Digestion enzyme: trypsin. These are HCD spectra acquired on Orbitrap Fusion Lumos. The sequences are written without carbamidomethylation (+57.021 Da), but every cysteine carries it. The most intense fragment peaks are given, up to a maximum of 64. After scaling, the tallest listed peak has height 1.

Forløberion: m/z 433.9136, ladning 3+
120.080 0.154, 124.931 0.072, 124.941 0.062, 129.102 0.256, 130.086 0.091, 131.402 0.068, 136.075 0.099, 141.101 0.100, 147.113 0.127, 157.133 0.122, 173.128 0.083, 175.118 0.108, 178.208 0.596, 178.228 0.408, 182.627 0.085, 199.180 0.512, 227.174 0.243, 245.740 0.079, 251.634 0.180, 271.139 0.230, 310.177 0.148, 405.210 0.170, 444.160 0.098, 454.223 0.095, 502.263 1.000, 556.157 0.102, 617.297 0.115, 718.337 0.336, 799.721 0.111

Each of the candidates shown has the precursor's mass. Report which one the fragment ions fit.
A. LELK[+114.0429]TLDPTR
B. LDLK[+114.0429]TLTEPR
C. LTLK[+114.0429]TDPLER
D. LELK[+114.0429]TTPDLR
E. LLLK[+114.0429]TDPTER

(E)

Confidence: 0.99
What each peak is: 175.118: y1, 199.180: a2, 227.174: b2, 251.634: y4^2, 405.210: y3, 502.263: y4, 617.297: y5, 718.337: y6